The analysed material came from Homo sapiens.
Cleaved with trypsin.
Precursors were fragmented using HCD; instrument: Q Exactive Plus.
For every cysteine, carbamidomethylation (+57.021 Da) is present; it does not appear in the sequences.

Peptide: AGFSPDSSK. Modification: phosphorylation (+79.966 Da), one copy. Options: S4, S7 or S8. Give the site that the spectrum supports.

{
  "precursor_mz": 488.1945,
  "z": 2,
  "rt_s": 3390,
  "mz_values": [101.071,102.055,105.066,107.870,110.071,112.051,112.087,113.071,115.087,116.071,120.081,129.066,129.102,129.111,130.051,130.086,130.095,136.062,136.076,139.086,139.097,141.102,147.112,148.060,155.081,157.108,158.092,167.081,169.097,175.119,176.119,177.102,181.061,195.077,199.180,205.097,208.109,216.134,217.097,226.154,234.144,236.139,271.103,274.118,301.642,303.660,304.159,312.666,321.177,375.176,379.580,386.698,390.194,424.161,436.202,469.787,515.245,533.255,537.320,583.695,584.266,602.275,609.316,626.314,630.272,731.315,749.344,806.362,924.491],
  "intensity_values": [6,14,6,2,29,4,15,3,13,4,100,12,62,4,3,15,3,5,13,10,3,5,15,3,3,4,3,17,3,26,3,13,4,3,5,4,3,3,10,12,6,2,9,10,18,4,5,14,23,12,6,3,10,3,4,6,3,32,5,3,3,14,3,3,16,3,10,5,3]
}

The site that agrees with y3 at 321.177, y4 at 436.202 and y5 at 533.255 is S4 and not S7. The ion evidence from y2 at 234.144, y3 at 321.177 and y5 at 533.255 matches a modified S4 and not a modification on S8. The modification resides on S4; written in full, AGFS[+79.9663]PDSSK.

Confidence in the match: confident, 99%
Peak labels:
* 101.071 = a2
* 120.081 = F immonium
* 129.066 = b2
* 129.102 = y1-H2O
* 130.086 = y1-NH3
* 147.112 = y1
* 216.134 = y2-H2O
* 234.144 = y2
* 301.642 = y6-H3PO4 2+
* 321.177 = y3
* 375.176 = y7-H3PO4 2+
* 424.161 = y7 2+
* 436.202 = y4
* 515.245 = y5-H2O
* 533.255 = y5
* 602.275 = y6-H3PO4
* 749.344 = y7-H3PO4
* 806.362 = y8-H3PO4